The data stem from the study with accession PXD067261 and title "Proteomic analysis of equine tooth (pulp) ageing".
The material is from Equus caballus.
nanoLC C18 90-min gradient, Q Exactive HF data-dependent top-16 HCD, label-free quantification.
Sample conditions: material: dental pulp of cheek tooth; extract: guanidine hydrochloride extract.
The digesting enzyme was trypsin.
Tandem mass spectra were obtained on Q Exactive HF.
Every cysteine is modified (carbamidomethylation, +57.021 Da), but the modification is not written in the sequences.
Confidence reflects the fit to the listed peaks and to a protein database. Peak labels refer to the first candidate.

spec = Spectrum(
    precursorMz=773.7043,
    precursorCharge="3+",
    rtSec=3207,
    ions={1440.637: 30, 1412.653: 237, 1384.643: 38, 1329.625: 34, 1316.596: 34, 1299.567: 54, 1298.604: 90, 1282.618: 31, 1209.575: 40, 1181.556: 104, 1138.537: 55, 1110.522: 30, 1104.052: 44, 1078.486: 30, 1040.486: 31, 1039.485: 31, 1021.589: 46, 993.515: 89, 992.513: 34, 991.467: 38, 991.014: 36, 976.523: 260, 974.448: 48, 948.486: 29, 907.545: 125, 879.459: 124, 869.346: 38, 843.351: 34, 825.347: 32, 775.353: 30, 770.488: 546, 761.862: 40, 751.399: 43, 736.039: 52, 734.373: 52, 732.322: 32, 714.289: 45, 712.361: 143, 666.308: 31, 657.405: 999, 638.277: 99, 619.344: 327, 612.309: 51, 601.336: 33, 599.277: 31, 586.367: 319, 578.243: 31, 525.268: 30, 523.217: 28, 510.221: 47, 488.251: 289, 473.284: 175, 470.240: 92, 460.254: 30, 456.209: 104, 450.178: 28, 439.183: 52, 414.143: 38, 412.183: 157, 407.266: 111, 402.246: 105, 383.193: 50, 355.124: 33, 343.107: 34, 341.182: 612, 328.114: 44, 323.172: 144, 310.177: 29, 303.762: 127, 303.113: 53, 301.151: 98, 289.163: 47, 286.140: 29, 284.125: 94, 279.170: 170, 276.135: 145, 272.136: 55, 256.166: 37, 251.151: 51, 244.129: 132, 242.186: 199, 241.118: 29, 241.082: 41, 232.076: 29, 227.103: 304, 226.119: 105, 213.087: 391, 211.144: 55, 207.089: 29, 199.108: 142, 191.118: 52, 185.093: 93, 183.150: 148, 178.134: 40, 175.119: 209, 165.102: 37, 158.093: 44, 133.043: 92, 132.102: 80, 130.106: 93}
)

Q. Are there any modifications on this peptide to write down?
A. No.

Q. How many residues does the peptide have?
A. Peptide length = 20 residues.

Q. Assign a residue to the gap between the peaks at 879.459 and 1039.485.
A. The two peaks differ by 160.026; this matches cysteine (C) with carbamidomethylation, residue mass 160.031.

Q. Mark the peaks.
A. y1 (132.102), y2 (279.170), y3 (407.266), y5 (619.344), y5^2 (310.177), y6 (734.373), y8 (991.467), y9 (1138.537), y10 (1209.575), y12 (1440.637), b2 (242.186), b7 (751.399), b8 (879.459), b9 (1039.485), b10 (1110.522), b11 (1181.556), y5-H2O (601.336), y8-NH3 (974.448), Imm-C(cam) (133.043), b9 isotope (1040.486)

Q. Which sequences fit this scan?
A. LKPEPDAQCAAFQEDPDKFL
ID confidence: 0.99